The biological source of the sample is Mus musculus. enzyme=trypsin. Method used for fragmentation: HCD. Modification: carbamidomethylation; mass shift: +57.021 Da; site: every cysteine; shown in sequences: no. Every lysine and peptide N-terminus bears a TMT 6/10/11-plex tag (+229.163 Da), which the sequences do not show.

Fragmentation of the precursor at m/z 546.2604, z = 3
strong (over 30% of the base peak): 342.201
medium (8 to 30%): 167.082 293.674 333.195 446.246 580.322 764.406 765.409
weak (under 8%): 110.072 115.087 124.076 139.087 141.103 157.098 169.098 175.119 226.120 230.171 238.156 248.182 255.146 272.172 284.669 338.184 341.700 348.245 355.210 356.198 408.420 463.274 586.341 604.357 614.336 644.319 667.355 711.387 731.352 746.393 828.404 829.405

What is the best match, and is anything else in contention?
TDVS(+79.97)PPSPQM(+15.99)PR
Posterior probability: 99%
Also possible: -

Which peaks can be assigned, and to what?
175.12 -> y1+, 272.17 -> y2+, 644.32 -> y5+, 731.35 -> y6+, 828.40 -> y7+, 446.25 -> b2+, 255.15 -> y2-NH3+, 355.21 -> y3-CH4SO+, 580.32 -> y5-CH4SO+, 667.36 -> y6-CH4SO+, 764.41 -> y7-CH4SO+, 614.34 -> b4-H3PO4+, 711.39 -> b5-H3PO4+, 230.17 -> intact tag

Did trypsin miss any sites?
Count: 0.

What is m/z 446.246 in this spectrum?
m/z 446.246 corresponds to b2+, i.e. the first 2 residues (TD), charge 1+.